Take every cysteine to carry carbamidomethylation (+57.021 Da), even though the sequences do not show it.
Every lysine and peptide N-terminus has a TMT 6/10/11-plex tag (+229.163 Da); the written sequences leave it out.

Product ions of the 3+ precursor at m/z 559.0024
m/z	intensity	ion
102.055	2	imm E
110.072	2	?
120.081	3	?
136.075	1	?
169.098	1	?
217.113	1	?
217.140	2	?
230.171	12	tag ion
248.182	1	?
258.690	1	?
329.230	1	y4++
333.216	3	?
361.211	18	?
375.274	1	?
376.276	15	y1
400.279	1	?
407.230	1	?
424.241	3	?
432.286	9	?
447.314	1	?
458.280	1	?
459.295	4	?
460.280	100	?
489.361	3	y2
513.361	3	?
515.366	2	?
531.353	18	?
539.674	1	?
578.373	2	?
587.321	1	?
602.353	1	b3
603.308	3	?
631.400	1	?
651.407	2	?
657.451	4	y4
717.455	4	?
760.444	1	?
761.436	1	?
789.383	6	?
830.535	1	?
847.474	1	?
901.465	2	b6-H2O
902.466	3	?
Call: IMQETSVPALK
Estimated probability: 0.90
Alternative assignments: n/a
Formula: C69[13C]8H133N15[15N]2O21S; Monoisotopic mass: 1673.9792 Da; Precursor error: +3.7 ppm; Explained intensity: 16%; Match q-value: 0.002; Protein match: Nuclear FMR1 interacting protein 2 (Nufip2, D3ZC82); Location: 244-254; Species: Rattus norvegicus; Observed mass: 1673.985 Da

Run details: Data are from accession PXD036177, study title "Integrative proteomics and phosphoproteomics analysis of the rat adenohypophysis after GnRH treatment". The sample material stems from Rattus norvegicus. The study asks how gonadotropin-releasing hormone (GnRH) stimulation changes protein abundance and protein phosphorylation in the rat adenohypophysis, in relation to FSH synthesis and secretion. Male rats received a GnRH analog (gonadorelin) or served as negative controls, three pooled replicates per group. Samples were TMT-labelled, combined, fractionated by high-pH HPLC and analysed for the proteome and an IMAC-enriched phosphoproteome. Sample conditions: material: adenohypophysis; multiplexed conditions: negative control and GnRH (gonadorelin) treated. Peptides were generated by digestion with trypsin. Instrument and fragmentation method: Q Exactive HF, HCD.